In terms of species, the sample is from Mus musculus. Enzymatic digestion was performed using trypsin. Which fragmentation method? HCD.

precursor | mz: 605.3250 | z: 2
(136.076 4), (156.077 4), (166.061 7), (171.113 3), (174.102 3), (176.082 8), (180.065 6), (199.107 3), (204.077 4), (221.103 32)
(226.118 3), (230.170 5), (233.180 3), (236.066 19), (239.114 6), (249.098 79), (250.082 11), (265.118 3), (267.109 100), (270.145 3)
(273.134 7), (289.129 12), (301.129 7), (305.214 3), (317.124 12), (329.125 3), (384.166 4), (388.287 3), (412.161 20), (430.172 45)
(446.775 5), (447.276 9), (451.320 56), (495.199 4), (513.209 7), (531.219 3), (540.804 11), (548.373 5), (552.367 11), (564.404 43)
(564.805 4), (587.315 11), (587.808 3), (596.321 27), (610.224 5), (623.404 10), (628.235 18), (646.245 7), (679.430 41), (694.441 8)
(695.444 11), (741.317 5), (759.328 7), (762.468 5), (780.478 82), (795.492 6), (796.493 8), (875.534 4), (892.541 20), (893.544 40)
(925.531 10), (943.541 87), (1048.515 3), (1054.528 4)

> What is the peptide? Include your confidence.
{"EHYTDLK[TMTpro]": "firm, 99%"}

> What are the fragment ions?
451.320 (y1), 564.404 (y2), 679.430 (y3), 780.478 (y4), 943.541 (y5), 540.804 (y6²⁺), 267.109 (b2), 430.172 (b3), 531.219 (b4), 646.245 (b5), 759.328 (b6), 762.468 (y4-H2O), 925.531 (y5-H2O), 249.098 (b2-H2O), 412.161 (b3-H2O), 513.209 (b4-H2O), 628.235 (b5-H2O), 741.317 (b6-H2O), 239.114 (a2), 596.321 (prec-H2O²⁺), 265.118 (YT internal), 273.134 (HY-CO internal), 301.129 (HY internal), 136.076 (Imm-Y), 305.214 (intact tag)